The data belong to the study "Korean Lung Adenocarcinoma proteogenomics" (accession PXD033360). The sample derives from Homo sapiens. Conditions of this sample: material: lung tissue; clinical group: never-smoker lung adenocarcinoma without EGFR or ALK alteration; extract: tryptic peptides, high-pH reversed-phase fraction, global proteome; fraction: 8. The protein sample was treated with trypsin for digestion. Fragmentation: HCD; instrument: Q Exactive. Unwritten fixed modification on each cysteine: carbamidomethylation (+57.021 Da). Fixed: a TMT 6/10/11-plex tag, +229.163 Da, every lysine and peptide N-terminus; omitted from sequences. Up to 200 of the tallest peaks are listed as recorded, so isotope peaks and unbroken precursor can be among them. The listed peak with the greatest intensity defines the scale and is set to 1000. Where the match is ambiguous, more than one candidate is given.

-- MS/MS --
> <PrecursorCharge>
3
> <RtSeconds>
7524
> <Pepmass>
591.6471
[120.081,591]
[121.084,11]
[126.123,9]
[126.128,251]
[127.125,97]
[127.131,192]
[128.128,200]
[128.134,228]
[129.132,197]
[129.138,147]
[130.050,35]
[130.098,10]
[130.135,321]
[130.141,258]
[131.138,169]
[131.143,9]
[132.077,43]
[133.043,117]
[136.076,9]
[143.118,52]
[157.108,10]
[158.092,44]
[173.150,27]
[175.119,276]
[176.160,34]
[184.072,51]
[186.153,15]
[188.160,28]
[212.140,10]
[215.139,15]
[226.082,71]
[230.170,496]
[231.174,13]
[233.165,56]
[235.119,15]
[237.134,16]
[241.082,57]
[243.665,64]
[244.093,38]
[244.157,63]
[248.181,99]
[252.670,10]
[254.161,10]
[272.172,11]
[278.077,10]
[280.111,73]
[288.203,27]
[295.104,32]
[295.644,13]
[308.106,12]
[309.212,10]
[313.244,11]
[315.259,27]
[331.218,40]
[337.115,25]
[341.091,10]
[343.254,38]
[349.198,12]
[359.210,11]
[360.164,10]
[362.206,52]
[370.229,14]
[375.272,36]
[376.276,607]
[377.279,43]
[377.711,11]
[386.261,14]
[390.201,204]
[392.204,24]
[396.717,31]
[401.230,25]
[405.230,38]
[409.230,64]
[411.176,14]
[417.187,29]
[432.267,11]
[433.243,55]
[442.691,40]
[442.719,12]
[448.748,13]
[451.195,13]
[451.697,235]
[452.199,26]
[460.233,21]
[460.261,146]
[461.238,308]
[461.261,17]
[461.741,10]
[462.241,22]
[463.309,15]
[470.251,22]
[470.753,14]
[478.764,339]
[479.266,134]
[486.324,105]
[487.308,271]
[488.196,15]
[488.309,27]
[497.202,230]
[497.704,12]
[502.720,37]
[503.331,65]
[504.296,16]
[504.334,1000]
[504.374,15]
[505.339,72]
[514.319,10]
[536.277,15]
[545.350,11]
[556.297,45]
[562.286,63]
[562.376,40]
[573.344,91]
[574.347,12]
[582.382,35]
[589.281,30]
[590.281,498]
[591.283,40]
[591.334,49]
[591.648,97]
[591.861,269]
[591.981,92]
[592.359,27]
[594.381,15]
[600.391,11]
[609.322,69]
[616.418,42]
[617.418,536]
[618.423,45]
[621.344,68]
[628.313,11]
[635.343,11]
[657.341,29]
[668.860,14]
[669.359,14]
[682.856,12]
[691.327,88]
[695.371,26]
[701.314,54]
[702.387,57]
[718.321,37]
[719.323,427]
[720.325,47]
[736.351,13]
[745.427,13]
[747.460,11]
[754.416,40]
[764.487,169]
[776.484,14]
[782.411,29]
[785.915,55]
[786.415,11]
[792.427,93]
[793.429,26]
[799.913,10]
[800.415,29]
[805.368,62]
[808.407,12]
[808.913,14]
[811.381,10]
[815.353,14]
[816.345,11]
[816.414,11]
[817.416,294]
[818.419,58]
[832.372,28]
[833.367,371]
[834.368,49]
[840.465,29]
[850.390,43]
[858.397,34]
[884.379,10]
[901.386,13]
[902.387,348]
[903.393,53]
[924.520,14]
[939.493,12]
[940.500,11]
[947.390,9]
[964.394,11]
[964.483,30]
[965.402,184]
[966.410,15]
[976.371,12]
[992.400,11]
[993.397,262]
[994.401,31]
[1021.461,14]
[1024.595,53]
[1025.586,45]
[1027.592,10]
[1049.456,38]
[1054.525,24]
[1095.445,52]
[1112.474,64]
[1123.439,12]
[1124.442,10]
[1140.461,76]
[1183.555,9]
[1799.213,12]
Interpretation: TEIEDFPRFPHR [99%]
Modifications: only the fixed ones
Formula: C78[13C]4H122N21[15N]O22
Calculated mass: 1771.9209 Da
Bond coverage: 9 of 11
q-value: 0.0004
From protein: Beta-hexosaminidase subunit alpha (HEXA, P06865)
Species: Homo sapiens
Observed mass: 1771.919 Da
Order not shown by the fragments: P7-R8, P10-H11
Annotated peaks:
m/z 175.119: y1
m/z 409.230: y3
m/z 556.297: y4
m/z 405.230: y6++
m/z 478.764: y7++
m/z 536.277: y8++
m/z 657.341: y10++
m/z 331.218: b1
m/z 460.261: b2
m/z 573.344: b3
m/z 702.387: b4
m/z 817.416: b5
m/z 964.483: b6
m/z 609.322: b8++
m/z 682.856: b9++
m/z 799.913: b11++
m/z 157.108: y1-H2O
m/z 158.092: y1-NH3
m/z 392.204: y3-NH3
m/z 695.371: y5-NH3
m/z 792.427: y6-NH3
m/z 396.717: y6-NH3++
m/z 939.493: y7-NH3
m/z 470.251: y7-NH3++
m/z 1054.525: y8-NH3
m/z 1183.555: y9-NH3
m/z 432.267: a2
m/z 545.350: a3
m/z 591.648: precursor+++
m/z 401.230: FPR internal
m/z 635.343: PRFPH internal
m/z 120.081: imm(F)
m/z 230.170: intact tag
m/z 126.123: reporter
m/z 126.128: reporter
m/z 127.125: reporter
m/z 127.131: reporter
m/z 128.128: reporter
m/z 128.134: reporter
m/z 129.132: reporter
m/z 129.138: reporter
m/z 130.135: reporter
m/z 130.141: reporter
m/z 131.138: reporter
m/z 131.143: reporter
m/z 121.084: imm(F) M+1
m/z 231.174: intact tag M+1
m/z 461.261: b2 M+1
m/z 470.753: y7-NH3++ M+1
m/z 479.266: y7++ M+1
m/z 574.347: b3 M+1
m/z 591.981: precursor+++ M+1
m/z 793.429: y6-NH3 M+1
m/z 818.419: b5 M+1
m/z 940.500: y7-NH3 M+1